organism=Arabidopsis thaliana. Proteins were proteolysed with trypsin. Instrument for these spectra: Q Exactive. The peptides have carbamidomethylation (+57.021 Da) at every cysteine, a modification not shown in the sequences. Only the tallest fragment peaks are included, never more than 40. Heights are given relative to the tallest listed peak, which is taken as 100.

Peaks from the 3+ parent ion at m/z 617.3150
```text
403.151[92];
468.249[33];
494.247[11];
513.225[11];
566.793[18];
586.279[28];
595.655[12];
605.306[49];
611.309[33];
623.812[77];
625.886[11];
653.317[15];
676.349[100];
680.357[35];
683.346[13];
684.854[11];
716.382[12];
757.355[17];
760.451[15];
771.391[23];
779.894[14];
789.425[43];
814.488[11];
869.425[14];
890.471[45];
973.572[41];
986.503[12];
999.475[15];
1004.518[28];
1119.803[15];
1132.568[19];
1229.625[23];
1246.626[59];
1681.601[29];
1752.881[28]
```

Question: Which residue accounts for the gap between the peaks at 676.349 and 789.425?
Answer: Spacing 113.076 -> leucine or isoleucine (L/I), residue mass 113.084.

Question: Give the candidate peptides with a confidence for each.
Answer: QYQALGGGANTIAHGYTK (very strong)

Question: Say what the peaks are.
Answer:
* 468.249 = y4
* 605.306 = y5 +H
* 676.349 = y6 +A
* 789.425 = y7 +I
* 890.471 = y8 +T
* 1004.518 = y9 +N
* 1132.568 = y11 +GA
* 566.793 = y11++
* 1246.626 = y13 +GG
* 623.812 = y13++
* 680.357 = y14++ +L
* 779.894 = y16++ +QA
* 986.503 = y9-H2O
* 494.247 = y9-NH3++
* 771.391 = y16-NH3++
* 757.355 = b8-H2O
* 611.309 = parent-H2O+++

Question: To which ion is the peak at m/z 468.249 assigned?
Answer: m/z 468.249 is identified as y4, representing the last 4 residues (GYTK), charge 1+.

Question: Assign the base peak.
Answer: m/z 676.349, ion y6, the last 6 residues (AHGYTK), charge 1+.

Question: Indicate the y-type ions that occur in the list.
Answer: y4, y5, y6, y7, y8, y9, y11, y13, y14 and y16.